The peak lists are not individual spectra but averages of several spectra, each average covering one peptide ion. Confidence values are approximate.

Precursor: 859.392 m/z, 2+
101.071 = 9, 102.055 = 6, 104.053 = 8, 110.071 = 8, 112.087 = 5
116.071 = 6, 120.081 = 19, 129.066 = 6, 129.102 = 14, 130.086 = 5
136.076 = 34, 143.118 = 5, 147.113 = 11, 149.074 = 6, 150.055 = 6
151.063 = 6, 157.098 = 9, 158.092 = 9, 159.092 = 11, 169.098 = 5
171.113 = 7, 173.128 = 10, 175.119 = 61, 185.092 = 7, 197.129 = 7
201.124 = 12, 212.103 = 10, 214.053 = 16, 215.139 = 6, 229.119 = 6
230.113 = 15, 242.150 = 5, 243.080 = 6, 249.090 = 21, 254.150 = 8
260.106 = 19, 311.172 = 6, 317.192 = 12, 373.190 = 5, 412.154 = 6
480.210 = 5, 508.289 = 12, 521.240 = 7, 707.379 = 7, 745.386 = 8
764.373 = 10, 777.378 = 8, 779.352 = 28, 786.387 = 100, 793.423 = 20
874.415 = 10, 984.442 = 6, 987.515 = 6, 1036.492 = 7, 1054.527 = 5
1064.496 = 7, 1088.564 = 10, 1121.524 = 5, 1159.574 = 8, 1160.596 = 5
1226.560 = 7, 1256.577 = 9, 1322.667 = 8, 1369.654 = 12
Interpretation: M(ox)TM(ox)YATLEEAIDAAR
Probability: 99%
PTMs: oxidation on M1 and oxidation on M3
Molecular formula: C71H116N18O27S2
Calculated monoisotopic mass: 1716.7699 Da
Bonds covered: 9 of 14
Source protein: Acidic protein MsyB (msyB, P25738)
Organism: Escherichia coli
Annotation:
175.119,y(1)
136.076,imm(Y)
249.090,b(2)
317.192,y(3)
1088.564,y(10)
874.415,y(8)
158.092,y(1)-NH3
1322.667,y(12)
104.053,imm(M)
777.378,y(14)-NH3++
1159.574,y(11)
745.386,y(7)
185.092,b(2)-CH4SO
987.515,y(9)
412.154,internal TM(ox)Y
102.055,imm(E)
1160.596,y(11) isotope
373.190,y(7)++
112.087,imm(R-NH3)

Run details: The sample under study is from Escherichia coli. The experiment used HCD for fragmentation.